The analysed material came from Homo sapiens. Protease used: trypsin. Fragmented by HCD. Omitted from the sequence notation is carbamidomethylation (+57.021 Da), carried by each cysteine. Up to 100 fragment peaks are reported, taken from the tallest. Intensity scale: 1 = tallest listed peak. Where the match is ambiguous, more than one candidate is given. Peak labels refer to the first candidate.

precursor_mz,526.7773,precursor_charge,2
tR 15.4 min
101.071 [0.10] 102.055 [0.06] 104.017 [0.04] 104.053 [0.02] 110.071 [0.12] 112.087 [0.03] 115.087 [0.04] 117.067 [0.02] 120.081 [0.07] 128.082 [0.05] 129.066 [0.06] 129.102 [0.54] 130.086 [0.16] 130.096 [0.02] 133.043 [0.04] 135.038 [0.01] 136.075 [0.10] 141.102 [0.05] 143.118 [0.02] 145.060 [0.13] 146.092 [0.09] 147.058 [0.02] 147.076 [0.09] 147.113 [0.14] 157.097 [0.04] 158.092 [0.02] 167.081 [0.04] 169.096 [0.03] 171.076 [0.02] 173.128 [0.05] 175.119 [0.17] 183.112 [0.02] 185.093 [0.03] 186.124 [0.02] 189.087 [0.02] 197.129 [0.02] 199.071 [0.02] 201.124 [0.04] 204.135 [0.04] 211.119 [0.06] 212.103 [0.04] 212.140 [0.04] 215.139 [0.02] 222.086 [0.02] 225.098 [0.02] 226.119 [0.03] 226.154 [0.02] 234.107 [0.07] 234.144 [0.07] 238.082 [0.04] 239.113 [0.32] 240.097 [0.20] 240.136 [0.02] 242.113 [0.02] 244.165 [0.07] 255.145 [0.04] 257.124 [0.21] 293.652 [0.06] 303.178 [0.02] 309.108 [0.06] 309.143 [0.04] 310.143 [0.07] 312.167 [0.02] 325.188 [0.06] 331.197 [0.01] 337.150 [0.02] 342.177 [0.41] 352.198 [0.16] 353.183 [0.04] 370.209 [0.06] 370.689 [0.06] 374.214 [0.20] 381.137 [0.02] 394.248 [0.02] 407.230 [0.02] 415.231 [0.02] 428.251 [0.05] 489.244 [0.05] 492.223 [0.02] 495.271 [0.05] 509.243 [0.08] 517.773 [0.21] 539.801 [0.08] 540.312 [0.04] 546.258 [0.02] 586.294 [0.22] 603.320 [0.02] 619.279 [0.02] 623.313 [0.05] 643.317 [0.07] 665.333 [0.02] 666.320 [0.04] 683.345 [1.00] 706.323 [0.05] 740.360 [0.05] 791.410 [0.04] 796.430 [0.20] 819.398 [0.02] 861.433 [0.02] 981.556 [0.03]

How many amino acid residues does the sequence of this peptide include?
Peptide length = 9 residues.

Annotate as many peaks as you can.
175.119 -> y1; 303.178 -> y2; 374.214 -> y3; 489.244 -> y4; 586.294 -> y5; 293.652 -> y5++; 683.345 -> y6; 342.177 -> y6++; 796.430 -> y7; 257.124 -> b2; 370.209 -> b3; 158.092 -> y1-NH3; 665.333 -> y6-H2O; 666.320 -> y6-NH3; 239.113 -> b2-H2O; 240.097 -> b2-NH3; 352.198 -> b3-H2O; 353.183 -> b3-NH3; 101.071 -> a1; 517.773 -> precursor-H2O++; 112.087 -> Imm-R-NH3

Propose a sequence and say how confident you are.
QQIPPDAQR
ID confidence: high, 99%

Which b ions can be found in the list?
b2 and b3.